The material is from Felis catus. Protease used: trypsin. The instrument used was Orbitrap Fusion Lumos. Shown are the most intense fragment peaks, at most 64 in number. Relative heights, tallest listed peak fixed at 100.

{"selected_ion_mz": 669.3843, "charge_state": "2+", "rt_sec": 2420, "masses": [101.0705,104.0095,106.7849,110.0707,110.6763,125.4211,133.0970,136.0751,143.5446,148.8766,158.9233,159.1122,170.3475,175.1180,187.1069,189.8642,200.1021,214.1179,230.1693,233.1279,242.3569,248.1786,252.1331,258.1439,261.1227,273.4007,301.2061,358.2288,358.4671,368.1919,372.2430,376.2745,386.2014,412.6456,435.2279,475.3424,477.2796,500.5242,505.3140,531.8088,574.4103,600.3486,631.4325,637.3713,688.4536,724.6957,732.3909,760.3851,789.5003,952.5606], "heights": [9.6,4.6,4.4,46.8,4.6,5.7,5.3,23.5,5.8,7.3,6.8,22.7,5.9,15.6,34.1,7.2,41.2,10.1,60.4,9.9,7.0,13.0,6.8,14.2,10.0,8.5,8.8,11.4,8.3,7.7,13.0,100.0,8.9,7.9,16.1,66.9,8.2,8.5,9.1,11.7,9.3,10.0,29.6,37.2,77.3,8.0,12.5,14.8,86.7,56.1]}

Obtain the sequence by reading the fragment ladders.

Precursor m/z 669.3843, charge 2+, neutral mass 1336.754 Da.

y series (read from the C-terminus; start 19.018, water plus a proton):
y1 376.2745: +357.2567 = K(+229.16)
y2 475.3424: +99.0679 = V
y3 574.4103: +99.0679 = V
y4 631.4325: +57.0222 = G
y5 688.4536: +57.0211 = G
y6 789.5003: +101.0467 = T
y7 952.5606: +163.0603 = Y
From the last y ion to the whole peptide (MH+): 385.20 = an unread stretch

b series, reading in from the N-terminus, initial value a proton (1.007):
b2 187.1069: +186.0996 = a gap that fits S + V (order open)
b3 258.1439: +71.0370 = A
b4 386.2014: +128.0575 = Q

That gives [186.0996]AQYTGGVVK[TMT6plex]; these steps do not settle the rest.

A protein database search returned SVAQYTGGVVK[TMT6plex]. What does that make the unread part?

Gap 186.0996 -> SV (186.100)
Calculated mass 1336.755 Da; observed 1336.754 Da.

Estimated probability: 99%
Assignments: immonium Q at 101.0705 | immonium Y at 136.0751 | a2 at 159.1122 | b2 at 187.1069 | AQ internal at 200.1021 | GGV internal at 214.1179 | intact tag at 230.1693 | b3 at 258.1439 | b4-H2O at 368.1919 | y1 at 376.2745 | b4 at 386.2014 | y2 at 475.3424 | y8-H2O 2+ at 531.8088 | y3 at 574.4103 | y4 at 631.4325 | y5 at 688.4536 | y6 at 789.5003 | y7 at 952.5606